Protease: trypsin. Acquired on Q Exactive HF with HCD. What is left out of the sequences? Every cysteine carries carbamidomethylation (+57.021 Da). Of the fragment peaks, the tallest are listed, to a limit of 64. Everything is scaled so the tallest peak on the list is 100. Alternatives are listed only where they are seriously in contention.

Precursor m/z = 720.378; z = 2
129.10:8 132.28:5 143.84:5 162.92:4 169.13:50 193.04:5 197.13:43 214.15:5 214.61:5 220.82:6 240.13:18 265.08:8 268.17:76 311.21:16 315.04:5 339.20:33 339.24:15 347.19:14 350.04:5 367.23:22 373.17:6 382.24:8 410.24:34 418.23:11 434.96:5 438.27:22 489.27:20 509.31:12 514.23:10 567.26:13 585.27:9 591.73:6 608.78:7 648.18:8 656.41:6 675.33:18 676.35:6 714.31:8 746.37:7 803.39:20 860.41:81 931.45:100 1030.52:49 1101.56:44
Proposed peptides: {"AAPVAVAGGAGEAAAEK": "99%"}
Mods: none
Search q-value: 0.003
Measured neutral mass: 1438.741 Da
Cleavage: one end was not made by the enzyme
Residues the ladder does not order: A1-P3, G11-E12, A15-K17
Peak assignments:
129.10 → y1-H2O
169.13 → internal PV-CO
197.13 → internal PV
240.13 → b3
268.17 → internal APV
311.21 → a4
339.20 → b4
347.19 → y3
367.23 → internal PVAV
382.24 → a5
410.24 → b5
418.23 → y4
438.27 → internal PVAVA
489.27 → y5
509.31 → b6
675.33 → y7
676.35 → y16-NH3++
746.37 → y8
803.39 → y9
860.41 → y10
931.45 → y11
1030.52 → y12
1101.56 → y13